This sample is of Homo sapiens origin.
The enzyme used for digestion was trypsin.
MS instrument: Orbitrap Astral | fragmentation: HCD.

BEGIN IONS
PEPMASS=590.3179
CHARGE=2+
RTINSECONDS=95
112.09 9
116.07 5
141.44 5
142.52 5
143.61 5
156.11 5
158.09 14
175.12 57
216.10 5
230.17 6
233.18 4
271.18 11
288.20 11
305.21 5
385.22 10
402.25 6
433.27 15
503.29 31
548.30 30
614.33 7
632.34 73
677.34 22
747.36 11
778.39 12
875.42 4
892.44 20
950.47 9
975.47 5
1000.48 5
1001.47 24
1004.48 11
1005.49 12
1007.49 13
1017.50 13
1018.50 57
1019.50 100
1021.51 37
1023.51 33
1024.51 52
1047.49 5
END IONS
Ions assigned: 175.12 (y1) | 288.20 (y2) | 402.25 (y3) | 503.29 (y4) | 632.34 (y5) | 747.36 (y6) | 433.27 (b1) | 548.30 (b2) | 677.34 (b3) | 778.39 (b4) | 892.44 (b5) | 158.09 (y1-NH3) | 271.18 (y2-NH3) | 385.22 (y3-NH3) | 614.33 (y5-H2O) | 216.10 (TN internal) | 112.09 (imm R-NH3) | 305.21 (whole tag)
Putative peptide: (tmtpro)-QDETNLR
Posterior probability: 99%
Modifications: a TMTpro tag on the N-terminus | Theoretical neutral mass: 1178.6216 Da | Intensity explained: 46% | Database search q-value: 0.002 | Protein: Glial fibrillary acidic protein (GFAP, P14136) | Observed mass: 1178.621 Da | Cleavage: one end was not made by the enzyme